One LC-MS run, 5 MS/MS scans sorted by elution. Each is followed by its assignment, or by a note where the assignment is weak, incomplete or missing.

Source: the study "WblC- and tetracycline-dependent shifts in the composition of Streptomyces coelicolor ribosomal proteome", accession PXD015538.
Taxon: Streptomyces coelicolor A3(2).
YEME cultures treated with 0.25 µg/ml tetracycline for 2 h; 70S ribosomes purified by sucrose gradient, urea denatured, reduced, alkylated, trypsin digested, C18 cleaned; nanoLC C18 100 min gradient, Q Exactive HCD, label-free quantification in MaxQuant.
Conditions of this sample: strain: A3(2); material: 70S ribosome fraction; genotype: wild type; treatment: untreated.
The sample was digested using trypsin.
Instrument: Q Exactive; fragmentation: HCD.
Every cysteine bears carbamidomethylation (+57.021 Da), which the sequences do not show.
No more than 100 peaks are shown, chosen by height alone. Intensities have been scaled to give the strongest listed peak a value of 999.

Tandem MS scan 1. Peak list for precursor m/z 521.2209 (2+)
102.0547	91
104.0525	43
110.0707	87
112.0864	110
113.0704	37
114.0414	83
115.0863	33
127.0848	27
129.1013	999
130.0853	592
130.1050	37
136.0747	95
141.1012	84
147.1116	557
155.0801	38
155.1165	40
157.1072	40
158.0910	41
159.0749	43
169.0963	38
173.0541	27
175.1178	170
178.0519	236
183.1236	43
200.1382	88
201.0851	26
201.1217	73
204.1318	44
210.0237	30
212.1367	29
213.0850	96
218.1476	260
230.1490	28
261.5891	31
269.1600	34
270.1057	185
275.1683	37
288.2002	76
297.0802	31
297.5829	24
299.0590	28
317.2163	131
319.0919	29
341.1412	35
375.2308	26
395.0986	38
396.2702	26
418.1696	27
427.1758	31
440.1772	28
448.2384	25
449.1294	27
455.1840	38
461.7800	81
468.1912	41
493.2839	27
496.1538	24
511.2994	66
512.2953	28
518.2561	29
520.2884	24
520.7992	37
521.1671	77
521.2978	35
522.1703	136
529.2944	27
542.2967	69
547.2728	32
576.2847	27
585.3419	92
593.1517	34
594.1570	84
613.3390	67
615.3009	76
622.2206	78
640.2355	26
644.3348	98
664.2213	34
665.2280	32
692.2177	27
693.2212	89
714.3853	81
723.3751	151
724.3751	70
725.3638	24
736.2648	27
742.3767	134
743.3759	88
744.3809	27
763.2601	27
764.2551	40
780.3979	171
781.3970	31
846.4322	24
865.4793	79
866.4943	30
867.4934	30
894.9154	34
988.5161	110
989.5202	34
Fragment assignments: none
Peptide: no confident match

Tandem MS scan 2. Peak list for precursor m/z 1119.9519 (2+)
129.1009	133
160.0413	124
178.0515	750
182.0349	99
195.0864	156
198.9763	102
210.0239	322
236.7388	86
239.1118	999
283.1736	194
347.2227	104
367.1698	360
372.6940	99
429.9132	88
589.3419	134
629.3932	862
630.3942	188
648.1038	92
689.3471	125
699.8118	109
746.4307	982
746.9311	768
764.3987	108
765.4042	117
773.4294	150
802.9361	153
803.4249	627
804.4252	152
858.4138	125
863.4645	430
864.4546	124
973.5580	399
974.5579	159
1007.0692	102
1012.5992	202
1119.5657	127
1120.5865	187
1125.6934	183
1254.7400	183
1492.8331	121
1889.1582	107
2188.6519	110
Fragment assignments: none
Peptide: no peptide assigned

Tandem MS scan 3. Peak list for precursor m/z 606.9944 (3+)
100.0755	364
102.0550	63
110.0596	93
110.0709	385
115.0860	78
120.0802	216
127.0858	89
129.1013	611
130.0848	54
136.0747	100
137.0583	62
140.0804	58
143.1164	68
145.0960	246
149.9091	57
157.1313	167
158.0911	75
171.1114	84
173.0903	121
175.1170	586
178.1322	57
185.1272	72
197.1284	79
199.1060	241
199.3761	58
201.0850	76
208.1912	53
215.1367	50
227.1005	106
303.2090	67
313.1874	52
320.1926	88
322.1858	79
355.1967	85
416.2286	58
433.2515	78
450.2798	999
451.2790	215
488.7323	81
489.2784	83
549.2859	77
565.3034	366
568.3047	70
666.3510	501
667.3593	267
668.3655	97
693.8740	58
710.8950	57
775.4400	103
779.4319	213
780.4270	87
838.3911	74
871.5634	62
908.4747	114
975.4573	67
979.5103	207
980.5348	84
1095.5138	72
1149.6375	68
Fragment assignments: none
Peptide: no confident match

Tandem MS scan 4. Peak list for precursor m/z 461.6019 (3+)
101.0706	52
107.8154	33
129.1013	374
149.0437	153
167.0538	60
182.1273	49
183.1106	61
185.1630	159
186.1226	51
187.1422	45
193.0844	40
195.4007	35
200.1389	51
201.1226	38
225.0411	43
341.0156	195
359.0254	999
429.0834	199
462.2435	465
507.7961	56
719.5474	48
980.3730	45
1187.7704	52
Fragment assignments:
* 186.1226 = b2 +KG
* 101.0706 = imm. Q
Peptide: KGNPWGLAKKQR
Assignment confidence: possible

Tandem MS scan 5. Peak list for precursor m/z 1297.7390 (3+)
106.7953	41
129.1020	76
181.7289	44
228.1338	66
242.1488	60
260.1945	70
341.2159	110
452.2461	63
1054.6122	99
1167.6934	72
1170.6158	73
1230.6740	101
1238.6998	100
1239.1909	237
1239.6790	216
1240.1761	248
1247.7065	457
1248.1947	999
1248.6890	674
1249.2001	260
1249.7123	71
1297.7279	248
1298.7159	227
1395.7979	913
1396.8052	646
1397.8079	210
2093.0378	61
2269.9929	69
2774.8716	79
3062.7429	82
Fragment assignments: none
Peptide: no peptide assigned